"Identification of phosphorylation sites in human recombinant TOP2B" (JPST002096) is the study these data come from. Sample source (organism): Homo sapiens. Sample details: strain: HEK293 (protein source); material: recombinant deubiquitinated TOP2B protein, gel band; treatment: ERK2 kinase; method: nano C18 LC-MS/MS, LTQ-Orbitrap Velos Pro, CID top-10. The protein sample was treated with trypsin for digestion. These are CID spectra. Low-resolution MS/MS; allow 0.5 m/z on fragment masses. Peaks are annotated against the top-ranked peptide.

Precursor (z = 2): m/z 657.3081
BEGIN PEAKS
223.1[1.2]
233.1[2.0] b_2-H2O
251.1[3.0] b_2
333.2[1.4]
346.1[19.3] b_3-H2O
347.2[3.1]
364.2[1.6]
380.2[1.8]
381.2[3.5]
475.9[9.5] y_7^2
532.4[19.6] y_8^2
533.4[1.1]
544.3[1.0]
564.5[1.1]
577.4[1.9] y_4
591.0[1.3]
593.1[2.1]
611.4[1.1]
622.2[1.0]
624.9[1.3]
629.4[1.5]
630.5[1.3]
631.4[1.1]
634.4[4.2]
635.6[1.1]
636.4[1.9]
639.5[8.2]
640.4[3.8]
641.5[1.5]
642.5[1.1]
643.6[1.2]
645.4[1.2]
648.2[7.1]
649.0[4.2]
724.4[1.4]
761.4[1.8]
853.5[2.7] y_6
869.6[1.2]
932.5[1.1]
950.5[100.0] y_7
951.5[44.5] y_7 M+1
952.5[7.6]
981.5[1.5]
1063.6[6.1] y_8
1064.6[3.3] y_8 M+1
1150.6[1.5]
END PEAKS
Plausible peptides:
1. YSIPEFDEWK (prob. 99%)
Modifications: none | Elemental formula: C63H84N12O19 | Precursor error: +3.1 ppm | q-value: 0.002 | Source protein: DNA topoisomerase 2-beta (TOP2B, Q02880) | Protein positions: 611-620 | Protein's organism: Homo sapiens | Precursor neutral mass: 1312.602 Da